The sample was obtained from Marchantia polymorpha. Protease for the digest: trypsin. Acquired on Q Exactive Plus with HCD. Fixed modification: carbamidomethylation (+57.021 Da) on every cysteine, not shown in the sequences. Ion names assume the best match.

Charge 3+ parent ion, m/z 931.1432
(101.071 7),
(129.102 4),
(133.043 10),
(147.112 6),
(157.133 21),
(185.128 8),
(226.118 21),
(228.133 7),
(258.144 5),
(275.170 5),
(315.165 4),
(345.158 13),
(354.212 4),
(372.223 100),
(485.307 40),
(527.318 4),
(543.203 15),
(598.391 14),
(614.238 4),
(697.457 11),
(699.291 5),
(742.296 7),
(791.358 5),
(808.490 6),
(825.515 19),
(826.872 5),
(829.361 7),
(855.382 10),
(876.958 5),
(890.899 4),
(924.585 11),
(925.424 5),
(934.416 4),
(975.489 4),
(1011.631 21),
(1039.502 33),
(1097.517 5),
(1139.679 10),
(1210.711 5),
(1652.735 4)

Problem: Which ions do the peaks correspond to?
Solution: 147.112: y1, 275.170: y2, 372.223: y3, 485.307: y4, 598.391: y5, 697.457: y6, 825.515: y7, 924.585: y8, 1139.679: y10, 1210.711: y11, 876.958: y16^2, 185.128: b2, 345.158: b3, 829.361: b7, 1039.502: b9, 791.358: b14^2, 1652.735: b15, 826.872: b15^2, 890.899: b16^2, 934.416: b17^2, 1097.517: b20^2, 129.102: y1-H2O, 258.144: y2-NH3, 354.212: y3-H2O, 808.490: y7-NH3, 157.133: a2, 226.118: int(PQ), 228.133: int(VQ), 315.165: int(QSV), 543.203: int(PDTND), 614.238: int(PDTNDA), 101.071: imm. Q, 133.043: imm. C(cam)

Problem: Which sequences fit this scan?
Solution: AICIM[+15.9949]SHPIPDTNDAQSVQVILPQK
Probability correct: 99%
Other possibilities: n/a

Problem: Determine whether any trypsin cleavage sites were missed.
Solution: Missed sites: 0.

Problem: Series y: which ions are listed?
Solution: y1, y2, y3, y4, y5, y6, y7, y8, y10, y11 and y16.

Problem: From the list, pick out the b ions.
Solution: b2, b3, b7, b9, b14, b15, b16, b17 and b20.

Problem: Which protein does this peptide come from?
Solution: Guanosine nucleotide diphosphate dissociation inhibitor (AXG93_4620s1770, A0A176VYM0), residues 301 to 325.